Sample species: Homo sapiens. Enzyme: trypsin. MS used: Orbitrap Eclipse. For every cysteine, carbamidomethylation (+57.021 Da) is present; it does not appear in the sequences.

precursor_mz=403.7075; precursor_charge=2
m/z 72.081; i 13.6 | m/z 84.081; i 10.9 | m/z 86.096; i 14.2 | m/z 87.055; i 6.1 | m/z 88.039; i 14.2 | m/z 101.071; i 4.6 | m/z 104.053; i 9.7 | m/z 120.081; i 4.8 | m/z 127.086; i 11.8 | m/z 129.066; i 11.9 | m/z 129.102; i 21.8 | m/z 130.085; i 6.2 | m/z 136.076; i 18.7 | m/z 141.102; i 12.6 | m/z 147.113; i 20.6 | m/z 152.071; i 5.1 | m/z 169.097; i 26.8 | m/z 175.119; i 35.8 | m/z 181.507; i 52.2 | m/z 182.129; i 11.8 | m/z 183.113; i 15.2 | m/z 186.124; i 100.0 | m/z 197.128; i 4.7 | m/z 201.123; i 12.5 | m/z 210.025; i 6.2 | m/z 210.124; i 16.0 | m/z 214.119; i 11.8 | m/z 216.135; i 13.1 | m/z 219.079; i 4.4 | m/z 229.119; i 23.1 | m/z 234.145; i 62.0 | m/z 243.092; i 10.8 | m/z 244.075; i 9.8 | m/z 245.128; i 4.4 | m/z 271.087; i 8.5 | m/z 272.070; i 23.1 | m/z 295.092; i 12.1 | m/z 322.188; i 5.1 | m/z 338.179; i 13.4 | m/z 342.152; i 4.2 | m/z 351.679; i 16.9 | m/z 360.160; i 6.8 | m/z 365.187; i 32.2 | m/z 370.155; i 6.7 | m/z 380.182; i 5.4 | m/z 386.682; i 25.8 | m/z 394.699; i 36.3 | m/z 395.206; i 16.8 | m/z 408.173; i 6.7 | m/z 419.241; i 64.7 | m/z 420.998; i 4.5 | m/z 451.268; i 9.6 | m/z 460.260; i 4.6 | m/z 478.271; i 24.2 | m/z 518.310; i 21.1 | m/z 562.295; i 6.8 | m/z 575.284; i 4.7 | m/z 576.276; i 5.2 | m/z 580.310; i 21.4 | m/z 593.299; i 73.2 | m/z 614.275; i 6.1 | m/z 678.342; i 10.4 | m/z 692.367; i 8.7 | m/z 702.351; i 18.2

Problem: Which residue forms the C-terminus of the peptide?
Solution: Lysine [K].

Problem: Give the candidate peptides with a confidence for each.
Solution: NVDLMSK
Confidence: almost certain

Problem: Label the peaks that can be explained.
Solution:
mz,ion
72.08,immonium V
84.08,immonium K-NH3
86.10,immonium L/I
87.06,a1
88.04,immonium D
104.05,immonium M
129.10,y1-H2O
130.09,y1-NH3
147.11,y1
186.12,a2
201.12,internal DL-CO
214.12,b2
216.14,y2-H2O
219.08,internal MS
229.12,internal DL
234.15,y2
360.16,internal DLM
365.19,y3
460.26,y4-H2O
478.27,y4
575.28,y5-H2O
576.28,y5-NH3
593.30,y5
692.37,y6

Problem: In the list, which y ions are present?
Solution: y1, y2, y3, y4, y5 and y6.

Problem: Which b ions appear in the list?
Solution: b2.